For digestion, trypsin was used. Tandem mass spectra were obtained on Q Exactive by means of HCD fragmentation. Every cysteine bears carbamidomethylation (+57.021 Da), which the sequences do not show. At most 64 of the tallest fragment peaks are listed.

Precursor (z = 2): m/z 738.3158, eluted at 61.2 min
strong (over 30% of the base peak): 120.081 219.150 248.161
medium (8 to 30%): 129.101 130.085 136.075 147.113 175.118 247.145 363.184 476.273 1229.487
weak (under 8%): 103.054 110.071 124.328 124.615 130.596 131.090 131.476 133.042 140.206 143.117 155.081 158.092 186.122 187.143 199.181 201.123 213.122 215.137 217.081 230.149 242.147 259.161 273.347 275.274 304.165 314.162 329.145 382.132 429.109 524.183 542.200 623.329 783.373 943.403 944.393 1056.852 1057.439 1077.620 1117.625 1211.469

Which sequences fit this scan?
- FVGDNCCFIDTK | 99%

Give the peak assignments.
{"y1": 147.113, "y2": 248.161, "y3": 363.184, "y4": 476.273, "y5": 623.329, "y6": 783.373, "y7": 943.403, "y8": 1057.439, "y10": 1229.487, "b2": 247.145, "b3": 304.165, "y1-H2O": 129.101, "y1-NH3": 130.085, "y2-H2O": 230.149, "b10-NH3": 1211.469, "a2": 219.150, "int. DT": 217.081, "F immonium": 120.081, "C(cam) immonium": 133.042, "y1-NH3 isotope": 131.090}

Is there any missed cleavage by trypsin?
There are none.